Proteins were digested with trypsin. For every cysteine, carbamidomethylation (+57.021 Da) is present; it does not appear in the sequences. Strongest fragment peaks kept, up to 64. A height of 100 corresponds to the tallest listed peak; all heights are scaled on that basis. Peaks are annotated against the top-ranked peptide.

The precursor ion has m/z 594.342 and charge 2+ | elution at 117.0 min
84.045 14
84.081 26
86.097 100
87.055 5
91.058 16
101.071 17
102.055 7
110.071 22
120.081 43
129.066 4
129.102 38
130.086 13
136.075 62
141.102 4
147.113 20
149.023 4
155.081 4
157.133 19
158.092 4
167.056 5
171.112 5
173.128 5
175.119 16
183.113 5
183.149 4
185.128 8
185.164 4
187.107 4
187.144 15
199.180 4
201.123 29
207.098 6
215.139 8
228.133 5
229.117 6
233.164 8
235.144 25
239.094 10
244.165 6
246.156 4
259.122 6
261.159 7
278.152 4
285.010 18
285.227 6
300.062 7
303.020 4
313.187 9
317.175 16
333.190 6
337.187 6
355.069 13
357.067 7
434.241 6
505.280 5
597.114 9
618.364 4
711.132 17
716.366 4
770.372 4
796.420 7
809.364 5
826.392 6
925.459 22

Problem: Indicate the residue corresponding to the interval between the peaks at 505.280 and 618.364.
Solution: Difference 113.084, in line with leucine or isoleucine (L/I) (residue mass 113.084).

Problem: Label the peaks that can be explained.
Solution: y1 at 147.113 | y2 at 333.190 | y3 at 434.241 | y4 at 505.280 | y5 at 618.364 | b2 at 185.128 | b3 at 313.187 | y1-H2O at 129.102 | y1-NH3 at 130.086 | a2 at 157.133 | immonium Q-NH3 at 84.045 | immonium K-NH3 at 84.081 | immonium L/I at 86.097 | immonium Q at 101.071

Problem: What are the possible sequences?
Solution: ALQASVLATWK
Reliability: near certain

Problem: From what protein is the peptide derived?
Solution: Fructose-bisphosphate aldolase (P53442), residues 305 to 315.

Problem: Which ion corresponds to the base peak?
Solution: m/z 86.097 is assigned as immonium L/I, that is, the immonium ion of leucine or isoleucine.

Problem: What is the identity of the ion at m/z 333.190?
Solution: m/z 333.190, ion y2, the last 2 residues (WK), charge 1+.